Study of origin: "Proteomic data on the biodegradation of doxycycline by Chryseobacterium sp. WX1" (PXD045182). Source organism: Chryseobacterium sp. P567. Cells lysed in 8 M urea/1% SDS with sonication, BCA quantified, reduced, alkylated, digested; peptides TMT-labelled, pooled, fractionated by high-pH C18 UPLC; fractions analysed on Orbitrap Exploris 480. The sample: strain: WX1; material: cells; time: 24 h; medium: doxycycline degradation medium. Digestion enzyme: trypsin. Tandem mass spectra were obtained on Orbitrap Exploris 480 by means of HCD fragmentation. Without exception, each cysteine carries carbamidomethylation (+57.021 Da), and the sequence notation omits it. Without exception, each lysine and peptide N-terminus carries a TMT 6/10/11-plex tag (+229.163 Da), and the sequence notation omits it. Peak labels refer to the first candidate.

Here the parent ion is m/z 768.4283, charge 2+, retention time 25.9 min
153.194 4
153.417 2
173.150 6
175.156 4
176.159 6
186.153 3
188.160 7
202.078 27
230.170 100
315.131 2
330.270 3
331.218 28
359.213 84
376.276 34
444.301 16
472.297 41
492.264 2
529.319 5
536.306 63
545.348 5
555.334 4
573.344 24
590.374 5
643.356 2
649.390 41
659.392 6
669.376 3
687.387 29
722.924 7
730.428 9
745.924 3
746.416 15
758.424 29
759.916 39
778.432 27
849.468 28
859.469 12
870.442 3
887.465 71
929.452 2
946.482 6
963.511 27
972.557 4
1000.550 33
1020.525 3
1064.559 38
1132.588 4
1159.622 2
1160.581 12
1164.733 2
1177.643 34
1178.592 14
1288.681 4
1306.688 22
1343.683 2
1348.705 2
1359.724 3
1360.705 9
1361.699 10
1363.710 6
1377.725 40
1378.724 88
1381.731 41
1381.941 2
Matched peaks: y1 at 376.276; y2 at 536.306; y3 at 649.390; y4 at 778.432; y5 at 849.468; y6 at 963.511; y7 at 1064.559; y8 at 1177.643; b1 at 359.213; b2 at 472.297; b3 at 573.344; b4 at 687.387; b5 at 758.424; b6 at 887.465; b7 at 1000.550; b8 at 1160.581; y6-NH3 at 946.482; b3-H2O at 555.334; b4-H2O at 669.376; b6-NH3 at 870.442; a1 at 331.218; a2 at 444.301; a3 at 545.348; a4 at 659.392; a5 at 730.428; a6 at 859.469; a7 at 972.557; a8 at 1132.588; parent-NH3(2+) at 759.916; NAE internal at 315.131; intact tag at 230.170
Peptide call: ELTNAEICK, probability 99%
Mods: only the fixed ones
Error: -0.7 ppm
Matched intensity: 71%
Bonds covered: 8 of 8
Measured neutral mass: 1534.842 Da